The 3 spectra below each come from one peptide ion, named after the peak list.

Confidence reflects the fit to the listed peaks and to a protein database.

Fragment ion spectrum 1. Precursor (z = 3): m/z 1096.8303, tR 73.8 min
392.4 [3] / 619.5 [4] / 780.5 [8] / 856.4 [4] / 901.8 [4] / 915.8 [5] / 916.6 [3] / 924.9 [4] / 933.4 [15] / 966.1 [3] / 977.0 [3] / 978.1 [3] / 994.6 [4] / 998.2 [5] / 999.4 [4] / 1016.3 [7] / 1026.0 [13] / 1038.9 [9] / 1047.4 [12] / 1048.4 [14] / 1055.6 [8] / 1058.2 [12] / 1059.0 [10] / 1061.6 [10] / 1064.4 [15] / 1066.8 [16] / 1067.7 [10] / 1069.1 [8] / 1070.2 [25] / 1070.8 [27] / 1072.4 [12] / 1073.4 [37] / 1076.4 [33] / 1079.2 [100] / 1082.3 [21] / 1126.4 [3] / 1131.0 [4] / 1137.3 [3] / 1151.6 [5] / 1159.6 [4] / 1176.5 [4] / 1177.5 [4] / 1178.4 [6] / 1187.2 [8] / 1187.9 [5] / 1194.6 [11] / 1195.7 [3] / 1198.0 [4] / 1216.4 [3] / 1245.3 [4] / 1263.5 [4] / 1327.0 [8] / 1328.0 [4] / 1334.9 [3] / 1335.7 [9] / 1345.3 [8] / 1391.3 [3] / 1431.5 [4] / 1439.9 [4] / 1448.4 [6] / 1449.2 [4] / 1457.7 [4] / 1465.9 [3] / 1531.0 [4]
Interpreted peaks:
392.4  y4+
619.5  y6+
933.4  y9+
1194.6  y12+
780.5  y15++
1072.4  y20++
1187.2  y22++
1345.3  y24++
1531.0  y27++
1048.4  b17++
1335.7  b23++
1176.5  y12-H2O+
1177.5  y12-NH3+
856.4  b14-H2O++
1038.9  b17-H2O++
1195.7  y12+ 13C
Call: DIENQYETQITQIEHEVSSSGQEVQSSAK, carrying an aluminium ion in place of three protons (+23.958 Da) at an undetermined site
Confidence: probable, 90%
Could also be: none close

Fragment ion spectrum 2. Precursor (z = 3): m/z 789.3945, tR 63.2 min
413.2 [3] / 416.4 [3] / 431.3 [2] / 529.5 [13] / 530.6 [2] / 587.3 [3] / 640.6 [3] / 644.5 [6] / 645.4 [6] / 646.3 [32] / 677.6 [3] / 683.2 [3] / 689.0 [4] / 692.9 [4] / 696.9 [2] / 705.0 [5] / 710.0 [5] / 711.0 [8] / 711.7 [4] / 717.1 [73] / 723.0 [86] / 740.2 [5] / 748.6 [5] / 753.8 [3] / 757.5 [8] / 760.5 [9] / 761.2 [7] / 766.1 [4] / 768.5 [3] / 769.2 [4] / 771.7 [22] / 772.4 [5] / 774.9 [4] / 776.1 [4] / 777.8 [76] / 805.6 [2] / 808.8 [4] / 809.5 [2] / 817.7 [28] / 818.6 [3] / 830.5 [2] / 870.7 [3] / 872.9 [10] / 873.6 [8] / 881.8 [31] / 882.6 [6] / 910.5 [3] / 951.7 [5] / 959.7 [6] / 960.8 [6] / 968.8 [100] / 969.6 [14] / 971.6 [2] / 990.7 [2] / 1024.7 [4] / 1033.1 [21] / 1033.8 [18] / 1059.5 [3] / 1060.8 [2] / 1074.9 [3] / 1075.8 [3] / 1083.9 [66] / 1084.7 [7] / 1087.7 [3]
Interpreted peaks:
416.4  y3+
529.5  y4+
644.5  y5+
757.5  y6+
870.7  y7+
710.0  y11++
760.5  y12++
817.7  y13++
881.8  y14++
968.8  y15++
646.3  y15+++
1033.1  y16++
1083.9  y17++
723.0  y17+++
431.3  b4+
587.3  b5-H2O+
872.9  y14-H2O++ or y14-NH3++
530.6  y4+ 13C
Call: AETEC(+71.04)QNTEYQQLLDIKIR
Confidence: probable, 90%
Could also be: none close

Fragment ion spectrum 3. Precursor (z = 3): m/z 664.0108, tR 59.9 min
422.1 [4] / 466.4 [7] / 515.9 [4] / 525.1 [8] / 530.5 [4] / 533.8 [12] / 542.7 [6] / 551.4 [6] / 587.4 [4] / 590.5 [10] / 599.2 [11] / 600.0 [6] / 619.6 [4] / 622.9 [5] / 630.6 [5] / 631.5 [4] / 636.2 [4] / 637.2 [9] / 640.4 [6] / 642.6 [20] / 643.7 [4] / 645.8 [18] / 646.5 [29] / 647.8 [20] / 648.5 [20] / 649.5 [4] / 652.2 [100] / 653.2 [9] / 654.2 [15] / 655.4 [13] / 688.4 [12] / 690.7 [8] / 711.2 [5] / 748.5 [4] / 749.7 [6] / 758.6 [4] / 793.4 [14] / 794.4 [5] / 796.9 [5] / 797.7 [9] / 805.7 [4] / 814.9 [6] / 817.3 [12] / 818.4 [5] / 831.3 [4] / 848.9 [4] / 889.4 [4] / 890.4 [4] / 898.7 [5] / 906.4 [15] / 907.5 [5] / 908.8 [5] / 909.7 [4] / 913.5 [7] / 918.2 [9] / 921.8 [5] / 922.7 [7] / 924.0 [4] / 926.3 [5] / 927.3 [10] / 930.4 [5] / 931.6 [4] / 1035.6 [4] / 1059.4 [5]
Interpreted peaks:
690.7  y6+
652.2  y11++
898.7  y15++
927.3  y16++
688.4  b6+
817.3  b7+
930.4  b8+
1059.4  b9+
918.2  y16-H2O++
Call: HGVQELEIELQSQLSKK with an aluminium ion in place of three protons (+23.958 Da) (unlocalised)
Confidence: probable, 90%
Could also be: none close

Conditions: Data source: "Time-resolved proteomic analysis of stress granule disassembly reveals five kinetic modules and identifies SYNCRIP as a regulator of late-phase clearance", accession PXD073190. The sample under study is from Homo sapiens. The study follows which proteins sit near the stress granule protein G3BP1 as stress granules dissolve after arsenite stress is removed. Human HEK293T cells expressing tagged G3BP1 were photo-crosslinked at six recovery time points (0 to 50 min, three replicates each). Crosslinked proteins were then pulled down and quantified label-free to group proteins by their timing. Proteolysis was carried out with trypsin. Measured on LTQ Orbitrap (CID). MS2 resolution: low (0.5 m/z tolerance).